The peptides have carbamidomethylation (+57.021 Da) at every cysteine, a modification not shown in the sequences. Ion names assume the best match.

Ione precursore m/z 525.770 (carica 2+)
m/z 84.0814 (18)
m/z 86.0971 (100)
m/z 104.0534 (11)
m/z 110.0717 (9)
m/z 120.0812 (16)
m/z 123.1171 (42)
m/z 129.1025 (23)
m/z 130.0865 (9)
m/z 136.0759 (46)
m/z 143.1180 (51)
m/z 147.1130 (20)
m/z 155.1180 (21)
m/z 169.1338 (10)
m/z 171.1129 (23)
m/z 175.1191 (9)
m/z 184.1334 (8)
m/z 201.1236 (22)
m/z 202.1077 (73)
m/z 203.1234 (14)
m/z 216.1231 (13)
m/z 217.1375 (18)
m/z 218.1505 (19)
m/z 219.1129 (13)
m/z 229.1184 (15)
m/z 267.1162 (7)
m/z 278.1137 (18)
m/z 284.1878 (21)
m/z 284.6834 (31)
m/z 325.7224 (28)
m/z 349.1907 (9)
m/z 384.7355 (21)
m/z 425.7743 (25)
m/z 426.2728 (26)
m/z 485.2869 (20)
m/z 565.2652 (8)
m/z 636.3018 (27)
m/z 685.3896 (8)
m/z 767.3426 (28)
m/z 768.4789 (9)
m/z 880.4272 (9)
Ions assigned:
immonium K-NH3: 84.0814
immonium L/I: 86.0971
immonium M: 104.0534
y1-H2O: 129.1025
y1-NH3: 130.0865
a2: 143.1180
y1: 147.1130
b2: 171.1129
y2-NH3: 201.1236
y2: 218.1505
y3: 349.1907
y5: 565.2652
y6: 636.3018
y7: 767.3426
y8: 880.4272
Rank 1: GIIMATDMAK, near certain
Chemical formula: C44H79N11O14S2
Calculated monoisotopic mass: 1049.5249 Da
Matched intensity: 42%
Cleavages seen: 7 of 9
Protein match: Adenosylhomocysteinase (SAH1, D7G8Q4)

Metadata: The sample originates from Ectocarpus siliculosus. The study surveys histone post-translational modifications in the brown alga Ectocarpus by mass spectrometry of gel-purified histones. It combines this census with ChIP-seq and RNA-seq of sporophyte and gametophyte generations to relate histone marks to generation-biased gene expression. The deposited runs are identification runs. Sample details: strain: Ec32; material: histones from isolated nuclei; extract: acid-extracted histones, SDS-PAGE gel band, protease digest. Cleaved with trypsin. Fragmentation: HCD; instrument: Q Exactive HF-X.